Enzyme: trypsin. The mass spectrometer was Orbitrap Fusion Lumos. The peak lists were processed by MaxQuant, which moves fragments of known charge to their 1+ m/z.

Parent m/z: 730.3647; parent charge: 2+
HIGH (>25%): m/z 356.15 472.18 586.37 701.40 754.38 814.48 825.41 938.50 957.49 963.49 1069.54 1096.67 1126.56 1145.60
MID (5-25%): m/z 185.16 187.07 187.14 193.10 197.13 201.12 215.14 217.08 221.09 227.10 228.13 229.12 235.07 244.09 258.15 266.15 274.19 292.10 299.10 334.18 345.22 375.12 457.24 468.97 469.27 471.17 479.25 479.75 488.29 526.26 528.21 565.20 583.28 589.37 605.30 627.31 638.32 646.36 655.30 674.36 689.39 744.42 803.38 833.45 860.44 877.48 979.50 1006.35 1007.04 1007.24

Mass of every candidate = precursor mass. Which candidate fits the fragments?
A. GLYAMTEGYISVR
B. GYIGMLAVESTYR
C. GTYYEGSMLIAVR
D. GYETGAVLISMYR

Which one? B, GYIGMLAVESTYR. Matched b and y ions: 3 for A, 9 for B, 2 for C and 1 for D.

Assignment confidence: secure
Assigned peaks: 193.10 is a2, 221.09 is b2, 334.18 is b3, 526.26 is y4, 655.30 is y5, 754.38 is y6, 825.41 is y7, 938.50 is y8, 1069.54 is y9, 1126.56 is y10